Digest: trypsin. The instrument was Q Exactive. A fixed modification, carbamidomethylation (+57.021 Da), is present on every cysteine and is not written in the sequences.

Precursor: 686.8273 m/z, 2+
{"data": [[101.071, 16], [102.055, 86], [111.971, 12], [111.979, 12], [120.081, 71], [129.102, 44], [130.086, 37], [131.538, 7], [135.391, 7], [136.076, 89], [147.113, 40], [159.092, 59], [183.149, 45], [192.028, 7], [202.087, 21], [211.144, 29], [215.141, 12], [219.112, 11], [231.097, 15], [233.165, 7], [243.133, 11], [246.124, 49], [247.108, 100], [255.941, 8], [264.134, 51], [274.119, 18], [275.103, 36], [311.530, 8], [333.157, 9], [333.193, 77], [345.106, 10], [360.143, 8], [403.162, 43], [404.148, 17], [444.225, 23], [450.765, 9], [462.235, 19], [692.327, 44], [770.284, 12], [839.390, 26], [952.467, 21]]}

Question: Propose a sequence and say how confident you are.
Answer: QYELFTEEWK
Match confidence: 0.99

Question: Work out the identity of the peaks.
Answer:
m/z 101.071: a1
m/z 102.055: imm E
m/z 120.081: imm F
m/z 129.102: y1-H2O
m/z 130.086: y1-NH3
m/z 136.076: imm Y
m/z 147.113: y1
m/z 159.092: imm W
m/z 215.141: int. EL-CO
m/z 231.097: int. TE
m/z 243.133: int. EL
m/z 264.134: a2
m/z 274.119: b2-H2O
m/z 275.103: b2-NH3
m/z 333.193: y2
m/z 360.143: int. TEE
m/z 403.162: b3-H2O
m/z 404.148: b3-NH3
m/z 444.225: y3-H2O
m/z 462.235: y3
m/z 692.327: y5
m/z 839.390: y6

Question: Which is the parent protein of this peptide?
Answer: PadR family transcriptional regulator (TPE_0138, S6A7T2, Treponema pedis), residues 80 to 89.

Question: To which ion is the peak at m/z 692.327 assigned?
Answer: The peak at m/z 692.327 comes from y5, that is, the last 5 residues (TEEWK), charge 1+.

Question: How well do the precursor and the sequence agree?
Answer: We calculate m/z 686.8246, so the error is +3.9 ppm.

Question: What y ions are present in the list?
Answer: y1, y2, y3, y5 and y6.